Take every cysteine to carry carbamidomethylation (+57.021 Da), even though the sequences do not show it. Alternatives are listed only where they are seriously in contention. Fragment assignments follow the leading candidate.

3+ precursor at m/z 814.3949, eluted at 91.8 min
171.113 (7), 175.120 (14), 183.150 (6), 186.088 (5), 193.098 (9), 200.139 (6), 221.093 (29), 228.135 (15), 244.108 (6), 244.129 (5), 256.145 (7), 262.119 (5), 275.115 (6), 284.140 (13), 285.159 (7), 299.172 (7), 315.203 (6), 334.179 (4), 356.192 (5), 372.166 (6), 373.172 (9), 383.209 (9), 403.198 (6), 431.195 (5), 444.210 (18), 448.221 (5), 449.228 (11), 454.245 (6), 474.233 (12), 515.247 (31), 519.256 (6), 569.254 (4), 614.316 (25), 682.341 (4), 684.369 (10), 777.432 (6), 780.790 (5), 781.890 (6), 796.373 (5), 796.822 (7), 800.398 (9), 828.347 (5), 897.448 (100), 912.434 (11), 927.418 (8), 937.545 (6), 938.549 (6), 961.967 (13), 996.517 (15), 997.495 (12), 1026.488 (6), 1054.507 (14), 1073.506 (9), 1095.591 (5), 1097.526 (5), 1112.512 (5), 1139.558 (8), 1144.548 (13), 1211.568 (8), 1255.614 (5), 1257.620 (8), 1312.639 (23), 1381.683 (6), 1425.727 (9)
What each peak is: y8 (897.448); y5 (515.247); b2 (221.093); y6 (614.316); y12 (1312.639); y4 (444.210); internal LN (228.135); y9 (996.517); y19++ (1054.507); internal PW (284.140); y17++ (961.967); y18++ (997.495); y16++ (912.434); y8++ (449.228); y13 (1425.727); a2 (193.098); internal VPW (383.209); y3 (373.172); y7 (800.398); y21++ (1139.558); internal GLN (285.159); internal PW-CO (256.145); internal GL (171.113); internal LNA (299.172); internal PWVA (454.245); y14++ (781.890); b5 (519.256); internal LN-CO (200.139); y2 (244.129); b4 (448.221); y11 (1255.614); internal GLNA (356.192); internal NA (186.088); y10 (1095.591); b4-NH3 (431.195); b10-NH3 (1112.512); b3 (334.179)
Candidates, best first:
1. YGLNAVCTHLGCVVPWVAAEN[Ammonia-loss]K | 75%
Observed mass: 2440.163 Da

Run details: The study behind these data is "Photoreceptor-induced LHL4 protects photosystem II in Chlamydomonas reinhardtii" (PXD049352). Material from Chlamydomonas reinhardtii was analysed. Digestion was done with trypsin. Recorded on Orbitrap Exploris 480.